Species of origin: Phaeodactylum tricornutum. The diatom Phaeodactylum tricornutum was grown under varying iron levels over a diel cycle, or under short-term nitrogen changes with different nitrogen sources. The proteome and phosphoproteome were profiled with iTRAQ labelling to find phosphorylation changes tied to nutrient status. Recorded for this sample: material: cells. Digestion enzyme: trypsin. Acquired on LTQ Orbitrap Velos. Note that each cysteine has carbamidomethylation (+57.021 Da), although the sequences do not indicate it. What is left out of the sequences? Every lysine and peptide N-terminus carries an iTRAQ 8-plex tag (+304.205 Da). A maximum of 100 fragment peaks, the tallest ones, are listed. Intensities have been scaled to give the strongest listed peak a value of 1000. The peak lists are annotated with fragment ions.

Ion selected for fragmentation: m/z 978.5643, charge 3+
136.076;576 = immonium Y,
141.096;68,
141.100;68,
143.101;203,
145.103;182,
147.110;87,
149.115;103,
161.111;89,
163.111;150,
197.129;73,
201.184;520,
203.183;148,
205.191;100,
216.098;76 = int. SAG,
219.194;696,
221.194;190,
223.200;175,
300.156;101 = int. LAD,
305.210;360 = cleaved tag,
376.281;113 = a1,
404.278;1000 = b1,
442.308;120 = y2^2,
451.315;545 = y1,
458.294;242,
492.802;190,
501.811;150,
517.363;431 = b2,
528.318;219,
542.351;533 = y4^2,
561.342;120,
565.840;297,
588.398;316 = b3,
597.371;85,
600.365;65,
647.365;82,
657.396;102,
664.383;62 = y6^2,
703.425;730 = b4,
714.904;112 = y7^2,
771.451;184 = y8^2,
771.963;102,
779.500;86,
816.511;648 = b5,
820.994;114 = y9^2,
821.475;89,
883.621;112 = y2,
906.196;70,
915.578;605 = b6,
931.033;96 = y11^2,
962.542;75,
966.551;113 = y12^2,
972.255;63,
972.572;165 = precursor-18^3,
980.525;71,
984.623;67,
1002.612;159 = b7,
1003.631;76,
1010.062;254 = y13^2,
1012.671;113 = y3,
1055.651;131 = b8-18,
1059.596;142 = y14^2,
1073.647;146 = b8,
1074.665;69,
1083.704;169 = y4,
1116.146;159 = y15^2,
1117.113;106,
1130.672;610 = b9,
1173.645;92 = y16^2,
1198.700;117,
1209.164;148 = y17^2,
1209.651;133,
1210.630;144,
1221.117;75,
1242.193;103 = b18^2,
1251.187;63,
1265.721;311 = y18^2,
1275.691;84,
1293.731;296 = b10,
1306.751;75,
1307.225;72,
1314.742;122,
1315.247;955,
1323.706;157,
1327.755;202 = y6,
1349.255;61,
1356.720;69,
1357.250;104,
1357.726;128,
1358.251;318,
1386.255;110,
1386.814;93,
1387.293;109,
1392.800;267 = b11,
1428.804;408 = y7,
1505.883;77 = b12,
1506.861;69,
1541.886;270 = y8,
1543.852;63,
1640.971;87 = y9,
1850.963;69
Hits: {"VLADIVSAGYVLTEDAEKK": "99%"}
Calculated monoisotopic mass: 2932.6889 Da
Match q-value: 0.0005
Order not fixed by the main ion series: E14-D15